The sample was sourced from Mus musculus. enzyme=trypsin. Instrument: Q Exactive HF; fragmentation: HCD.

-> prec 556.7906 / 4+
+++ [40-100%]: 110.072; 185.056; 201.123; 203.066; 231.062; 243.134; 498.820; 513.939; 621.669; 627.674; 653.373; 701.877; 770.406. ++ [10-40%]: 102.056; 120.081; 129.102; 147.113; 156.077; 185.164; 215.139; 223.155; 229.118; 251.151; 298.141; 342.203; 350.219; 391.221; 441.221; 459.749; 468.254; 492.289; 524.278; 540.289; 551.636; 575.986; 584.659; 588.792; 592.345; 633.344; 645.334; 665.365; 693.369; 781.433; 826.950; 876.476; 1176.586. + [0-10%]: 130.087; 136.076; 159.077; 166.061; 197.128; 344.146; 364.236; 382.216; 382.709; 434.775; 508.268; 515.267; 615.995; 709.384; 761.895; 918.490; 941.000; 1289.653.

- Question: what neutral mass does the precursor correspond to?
  In daltons, 2223.133, from (m/z − 1.00728) × 4.

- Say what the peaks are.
  102.056 [imm. E]; 110.072 [imm. H]; 156.077 [y1]; 201.123 [int(DL-CO)]; 203.066 [a2]; 215.139 [int(LE-CO)]; 223.155 [int(IH-CO)]; 229.118 [int(DL)]; 231.062 [b2]; 243.134 [int(LE)]; 251.151 [int(IH)]; 342.203 [int(LEV)]; 344.146 [b3]; 350.219 [int(VIH)]; 364.236 [int(IHL)]; 382.216 [y6-H2O++]; 382.709 [y6-NH3++]; 391.221 [y6++]; 441.221 [y3]; 459.749 [y7++]; 513.939 [y12+++]; 515.267 [y8-H2O++]; 540.289 [y4]; 551.636 [y13+++]; 584.659 [y14+++]; 588.792 [y9++]; 627.674 [y15+++]; 645.334 [y10++]; 653.373 [y5]; 665.365 [y16+++]; 693.369 [y11-NH3++]; 701.877 [y11++]; 761.895 [y12-NH3++]; 770.406 [y12++]; 781.433 [y6]; 826.950 [y13++]; 876.476 [y14++]; 918.490 [y7]; 941.000 [y15++]; 1176.586 [y9]; 1289.653 [y10]

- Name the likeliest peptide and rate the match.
  - DDLEVIHLIEEHQLVREH: 99%

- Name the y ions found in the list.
  y1, y3, y4, y5, y6, y7, y9, y10, y11, y12, y13, y14, y15 and y16.

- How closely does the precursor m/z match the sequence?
  Calculation gives m/z 556.7894, hence an error of +2.2 ppm.

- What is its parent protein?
  RNA-binding protein Ro60 (RO60, O08848), residues 240 to 257.